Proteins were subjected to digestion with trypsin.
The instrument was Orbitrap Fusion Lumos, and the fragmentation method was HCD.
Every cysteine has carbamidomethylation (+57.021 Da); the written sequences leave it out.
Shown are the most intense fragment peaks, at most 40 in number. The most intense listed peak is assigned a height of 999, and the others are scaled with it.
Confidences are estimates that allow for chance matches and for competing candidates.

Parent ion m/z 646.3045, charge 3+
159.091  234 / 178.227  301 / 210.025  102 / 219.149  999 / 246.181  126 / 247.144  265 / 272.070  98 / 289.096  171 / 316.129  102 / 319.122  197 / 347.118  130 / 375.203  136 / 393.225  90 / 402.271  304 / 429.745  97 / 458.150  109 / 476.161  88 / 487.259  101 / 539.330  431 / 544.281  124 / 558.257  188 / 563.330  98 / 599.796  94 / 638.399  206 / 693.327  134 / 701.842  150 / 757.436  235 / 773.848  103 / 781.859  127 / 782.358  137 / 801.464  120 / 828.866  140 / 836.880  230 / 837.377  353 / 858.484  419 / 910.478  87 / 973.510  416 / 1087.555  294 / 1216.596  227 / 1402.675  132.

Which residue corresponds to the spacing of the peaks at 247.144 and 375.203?
That is a gap of 128.059, so it matches glutamine (Q) (residue mass 128.059).

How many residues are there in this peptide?
Residue count: 16.

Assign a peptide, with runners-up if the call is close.
#1 FVQCWENN(+0.98)GYVHGVVK (confidence 0.99)

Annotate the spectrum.
246.181 = y2 +VK, 402.271 = y4 +GV, 539.330 = y5 +H, 638.399 = y6 +V, 801.464 = y7 +Y, 858.484 = y8 +G, 429.745 = y8^2, 973.510 = y9 +N(+0.98), 487.259 = y9^2, 1087.555 = y10 +N, 544.281 = y10^2, 1216.596 = y11 +E, 1402.675 = y12 +W, 701.842 = y12^2, 781.859 = y13^2 +C, 247.144 = b2 +FV, 375.203 = b3 +Q, 599.796 = y11-H2O^2, 693.327 = y12-NH3^2, 836.880 = y14-H2O^2, 219.149 = a2, 289.096 = int(QC), 316.129 = int(WE), 319.122 = int(CW-CO), 347.118 = int(CW), 393.225 = int(VHGV), 458.150 = int(CWE-H2O), 476.161 = int(CWE), 159.091 = imm W, 782.358 = y13^2 isotope, 837.377 = y14-H2O^2 isotope